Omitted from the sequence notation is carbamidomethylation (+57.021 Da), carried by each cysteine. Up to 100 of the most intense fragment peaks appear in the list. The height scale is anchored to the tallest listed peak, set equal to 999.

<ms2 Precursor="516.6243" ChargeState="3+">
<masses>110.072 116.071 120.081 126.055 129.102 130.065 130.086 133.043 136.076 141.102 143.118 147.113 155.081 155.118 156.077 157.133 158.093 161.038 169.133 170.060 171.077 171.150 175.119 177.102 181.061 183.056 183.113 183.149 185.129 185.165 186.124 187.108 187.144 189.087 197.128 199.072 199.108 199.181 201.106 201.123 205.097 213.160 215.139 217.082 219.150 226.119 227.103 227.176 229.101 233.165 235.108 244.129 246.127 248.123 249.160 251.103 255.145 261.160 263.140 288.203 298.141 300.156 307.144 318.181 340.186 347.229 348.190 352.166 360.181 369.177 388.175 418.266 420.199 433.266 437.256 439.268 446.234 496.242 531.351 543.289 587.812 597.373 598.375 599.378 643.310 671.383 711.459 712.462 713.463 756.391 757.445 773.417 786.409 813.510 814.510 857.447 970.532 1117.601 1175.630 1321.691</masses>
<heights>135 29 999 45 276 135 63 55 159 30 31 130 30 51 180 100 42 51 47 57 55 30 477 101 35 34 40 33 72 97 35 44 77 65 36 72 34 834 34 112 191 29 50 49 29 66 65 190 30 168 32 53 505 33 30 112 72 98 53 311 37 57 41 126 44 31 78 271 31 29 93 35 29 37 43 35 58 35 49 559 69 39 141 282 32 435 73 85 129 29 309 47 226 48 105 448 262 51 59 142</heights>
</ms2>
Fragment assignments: 120.081 = immonium F; 199.181 = a2+; 543.289 = y5+; 175.119 = y1+; 857.447 = y8+; 671.383 = y6+; 352.166 = int FGF; 970.532 = y9+; 786.409 = y7+; 205.097 = int FG; 227.176 = b2+; 233.165 = int IF-CO; 1321.691 = y12+; 318.181 = int IFG; 177.102 = int FG-CO; 157.133 = int LA-CO; 261.160 = int IF; 185.129 = int LA; 587.812 = y11++; 446.234 = y4+; 300.156 = int LAD; 263.140 = y5-H2O++; 244.129 = int DK; 1117.601 = y10+; 158.093 = y1-NH3+; 155.081 = int PG; 369.177 = int PGVD
First choice: LIFGFLADKPGVDR, 99%
PTMs: none
Precursor mass error: +0.2 ppm
Bonds covered: 10 of 13
Protein match: Monocarboxylate transporter 10 (LOC118276109, A0A2H1VZC8)
Position in protein: 306-319
Protein's organism: Spodoptera frugiperda
Precursor neutral mass: 1546.851 Da
Residues the ladder does not order: G11-D13

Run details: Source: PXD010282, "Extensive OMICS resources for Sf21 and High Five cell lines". Species listed for the study: Spodoptera frugiperda and Trichoplusia ni. Conditions of this sample: strain: Sf21; material: cells; extract: tryptic peptides, high pH reversed-phase prefractionated; method: MaxQuant Andromeda peak list, HCD FTMS. The proteins had been digested by trypsin. Charge deconvolution was applied to those fragments whose charge was readable.